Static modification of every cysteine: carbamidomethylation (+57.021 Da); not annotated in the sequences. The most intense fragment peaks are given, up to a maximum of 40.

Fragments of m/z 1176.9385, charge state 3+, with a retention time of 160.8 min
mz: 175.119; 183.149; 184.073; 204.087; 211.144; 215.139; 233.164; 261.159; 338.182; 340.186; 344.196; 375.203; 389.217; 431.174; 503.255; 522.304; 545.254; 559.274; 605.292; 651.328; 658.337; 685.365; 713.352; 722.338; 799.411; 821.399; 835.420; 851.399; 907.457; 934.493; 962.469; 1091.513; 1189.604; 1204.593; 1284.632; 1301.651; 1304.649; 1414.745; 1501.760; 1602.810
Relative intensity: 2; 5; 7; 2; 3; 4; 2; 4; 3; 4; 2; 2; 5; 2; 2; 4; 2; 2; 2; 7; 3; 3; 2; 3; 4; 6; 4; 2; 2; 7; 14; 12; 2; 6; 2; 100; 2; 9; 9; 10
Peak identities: 175.119 y1 +R; 338.182 y2 +Y; 522.304 y4 +AL; 685.365 y5 +Y; 799.411 y6 +N; 962.469 y7 +Y; 1091.513 y8 +E; 1204.593 y9 +L; 1301.651 y10 +P; 651.328 y10 2+; 1414.745 y11 +L; 1501.760 y12 +S; 1602.810 y13 +T; 545.254 b5; 658.337 b6 +L; 821.399 b7 +Y; 934.493 b8 +L; 713.352 b12 2+; 907.457 b15 2+ +LQF; 1284.632 y10-NH3; 211.144 b2-NH3; 215.139 int(LT); 233.164 int(FL-CO); 261.159 int(FL); 340.186 int(PLE); 375.203 int(NFL); 389.217 int(FLQ); 431.174 int(DSDL)
Proposed peptides:
1. VKDSDLYLTENFLQFLTSLPLEYNYALYR - confident, 99%
PTMs: none
Theoretical neutral mass: 3527.7864 Da
Precursor error: +2.0 ppm
Cleavages seen: 18 of 28
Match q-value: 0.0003
Neutral mass: 3527.794 Da

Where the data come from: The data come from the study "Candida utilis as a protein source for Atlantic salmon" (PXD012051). The sample was obtained from Salmo salar. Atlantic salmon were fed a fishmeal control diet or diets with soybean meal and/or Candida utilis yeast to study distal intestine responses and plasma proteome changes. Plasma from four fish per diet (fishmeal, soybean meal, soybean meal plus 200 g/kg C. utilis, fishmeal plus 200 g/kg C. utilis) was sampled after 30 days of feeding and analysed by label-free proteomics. Experimental condition: material: blood plasma. Enzyme: trypsin. Spectra from Q Exactive.